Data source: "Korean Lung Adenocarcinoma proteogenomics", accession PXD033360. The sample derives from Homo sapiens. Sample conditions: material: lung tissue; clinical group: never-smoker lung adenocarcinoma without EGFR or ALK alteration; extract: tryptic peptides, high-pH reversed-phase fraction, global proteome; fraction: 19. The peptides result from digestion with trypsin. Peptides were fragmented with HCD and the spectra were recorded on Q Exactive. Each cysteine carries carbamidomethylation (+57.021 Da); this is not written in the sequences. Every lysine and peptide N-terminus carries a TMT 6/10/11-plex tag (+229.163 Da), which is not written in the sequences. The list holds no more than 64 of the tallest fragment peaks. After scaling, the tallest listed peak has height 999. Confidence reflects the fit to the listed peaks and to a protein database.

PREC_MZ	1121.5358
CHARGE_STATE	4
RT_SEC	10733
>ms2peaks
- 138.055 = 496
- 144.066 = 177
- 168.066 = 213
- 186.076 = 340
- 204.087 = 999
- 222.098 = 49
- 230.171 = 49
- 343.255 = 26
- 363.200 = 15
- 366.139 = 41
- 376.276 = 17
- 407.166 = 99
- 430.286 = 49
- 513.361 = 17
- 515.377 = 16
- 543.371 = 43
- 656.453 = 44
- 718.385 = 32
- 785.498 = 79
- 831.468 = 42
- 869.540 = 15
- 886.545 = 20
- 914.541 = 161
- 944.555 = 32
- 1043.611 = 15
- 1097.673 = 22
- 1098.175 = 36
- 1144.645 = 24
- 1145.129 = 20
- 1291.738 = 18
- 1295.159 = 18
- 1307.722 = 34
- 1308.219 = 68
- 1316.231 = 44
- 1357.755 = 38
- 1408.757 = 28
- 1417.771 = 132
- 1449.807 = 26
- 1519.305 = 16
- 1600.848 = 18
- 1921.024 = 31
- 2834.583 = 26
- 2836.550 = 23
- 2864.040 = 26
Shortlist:
* LSLLEEPGNGTFTVILNQLTSR with an N-glycan of about 1851 Da, composition not settled, taking the precursor as the M+1 isotope peak	good
What each peak is: 138.06 [ox HexNAc fragment]; 144.07 [ox HexNAc fragment]; 168.07 [ox HexNAc-2H2O]; 186.08 [ox HexNAc-H2O]; 204.09 [ox HexNAc]; 230.17 [whole tag]; 343.26 [b1]; 363.20 [y3]; 366.14 [ox HexHexNAc]; 430.29 [b2]; 515.38 [a3]; 543.37 [b3]; 656.45 [b4]; 718.39 [y6]; 785.50 [b5]; 831.47 [y7]; 886.55 [a6]; 914.54 [b6]; 944.56 [y8]; 1291.74 [y11]; 1316.23 [Y0++]; 1417.77 [Y1++]; 1449.81 [y13]; 1519.31 [Y2++]